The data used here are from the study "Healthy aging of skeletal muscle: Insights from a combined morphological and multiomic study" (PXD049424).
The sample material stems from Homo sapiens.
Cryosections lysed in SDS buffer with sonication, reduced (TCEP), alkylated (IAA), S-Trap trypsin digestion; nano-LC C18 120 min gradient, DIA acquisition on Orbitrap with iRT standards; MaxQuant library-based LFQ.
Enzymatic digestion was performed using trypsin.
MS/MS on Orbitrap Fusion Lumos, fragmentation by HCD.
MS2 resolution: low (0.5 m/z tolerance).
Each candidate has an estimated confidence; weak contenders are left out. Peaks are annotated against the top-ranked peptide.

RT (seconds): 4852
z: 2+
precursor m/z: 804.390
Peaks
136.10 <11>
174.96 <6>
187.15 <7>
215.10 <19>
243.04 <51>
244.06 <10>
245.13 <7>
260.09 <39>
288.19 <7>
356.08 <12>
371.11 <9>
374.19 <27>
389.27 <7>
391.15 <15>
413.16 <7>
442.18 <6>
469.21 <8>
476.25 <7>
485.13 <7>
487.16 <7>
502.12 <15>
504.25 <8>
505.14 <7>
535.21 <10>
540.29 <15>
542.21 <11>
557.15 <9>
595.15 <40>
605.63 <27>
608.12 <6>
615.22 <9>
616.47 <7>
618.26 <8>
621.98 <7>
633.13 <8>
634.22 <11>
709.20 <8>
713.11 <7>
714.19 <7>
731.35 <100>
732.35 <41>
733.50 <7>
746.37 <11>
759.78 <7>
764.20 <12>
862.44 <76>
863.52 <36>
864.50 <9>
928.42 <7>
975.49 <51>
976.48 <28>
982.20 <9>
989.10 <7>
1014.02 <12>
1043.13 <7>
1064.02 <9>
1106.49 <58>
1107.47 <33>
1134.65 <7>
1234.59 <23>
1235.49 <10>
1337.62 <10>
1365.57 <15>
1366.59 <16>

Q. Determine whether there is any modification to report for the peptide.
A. No, nothing to report.

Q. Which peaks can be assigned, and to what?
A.
174.96 → y1+
535.21 → y4+
634.22 → y5+
731.35 → y6+
862.44 → y7+
975.49 → y8+
1106.49 → y9+
1234.59 → y10+
618.26 → y10++
1365.57 → y11+
243.04 → b2+
374.19 → b3+
502.12 → b4+
633.13 → b5+
746.37 → b6+
356.08 → b3-H2O+
485.13 → b4-NH3+
615.22 → b5-H2O+
215.10 → a2+
732.35 → y6+ iso1
863.52 → y7+ iso1
976.48 → y8+ iso1
1107.47 → y9+ iso1
1235.49 → y10+ iso1
1366.59 → y11+ iso1

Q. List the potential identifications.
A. LEMQMLMPVSWSR [confident]

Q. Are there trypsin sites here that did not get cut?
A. None.

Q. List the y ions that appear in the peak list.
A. y1, y4, y5, y6, y7, y8, y9, y10 and y11.

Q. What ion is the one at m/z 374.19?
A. For m/z 374.19, the assignment is b3+: the first 3 residues (LEM), charge 1+.